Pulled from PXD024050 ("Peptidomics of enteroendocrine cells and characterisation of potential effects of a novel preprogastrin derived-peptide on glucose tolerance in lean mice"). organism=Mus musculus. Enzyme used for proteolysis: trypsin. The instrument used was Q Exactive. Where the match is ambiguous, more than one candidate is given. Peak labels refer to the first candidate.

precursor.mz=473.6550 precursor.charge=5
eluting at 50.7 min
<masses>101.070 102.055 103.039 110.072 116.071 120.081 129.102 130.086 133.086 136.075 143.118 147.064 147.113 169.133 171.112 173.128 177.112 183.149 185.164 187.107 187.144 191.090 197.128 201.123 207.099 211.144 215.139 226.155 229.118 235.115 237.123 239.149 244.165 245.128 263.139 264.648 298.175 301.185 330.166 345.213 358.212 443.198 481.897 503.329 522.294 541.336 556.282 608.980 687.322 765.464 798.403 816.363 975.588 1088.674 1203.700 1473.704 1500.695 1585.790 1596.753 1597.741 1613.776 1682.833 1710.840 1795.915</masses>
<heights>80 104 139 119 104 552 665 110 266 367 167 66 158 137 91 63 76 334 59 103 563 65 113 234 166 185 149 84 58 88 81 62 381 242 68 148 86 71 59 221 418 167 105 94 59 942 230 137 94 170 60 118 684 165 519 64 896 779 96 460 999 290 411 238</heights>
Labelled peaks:
- b14, 1613.78
- y5, 541.34
- b13, 1500.70
- a14, 1585.79
- y1-H2O, 129.10
- b15, 1710.84
- y2, 244.17
- immonium Y, 136.08
- a15, 1682.83
- b5, 556.28
- y3, 345.21
- b4, 443.20
- y1, 147.11
- immonium H, 110.07
- b7, 816.36
- y1-NH3, 130.09
- b12^3, 481.90
- immonium E, 102.06
- b14-NH3, 1596.75
- b6, 687.32
- internal PVT, 298.18
- y2-H2O, 226.16
- immonium Q, 101.07
Sequence: GRNDLMEYAKQHGIPIPVTPK
Confidence in the match: confident, 99%
Runners-up: nothing close
PTMs: none
Calculated monoisotopic mass: 2363.2420 Da
Mass error: -1.4 ppm
Share of listed intensity explained: 50%
Cleavages seen: 12 of 20
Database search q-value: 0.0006
Observed mass: 2363.239 Da
Residues the ladder does not order: G1-D4, Y8-H12, P17-V18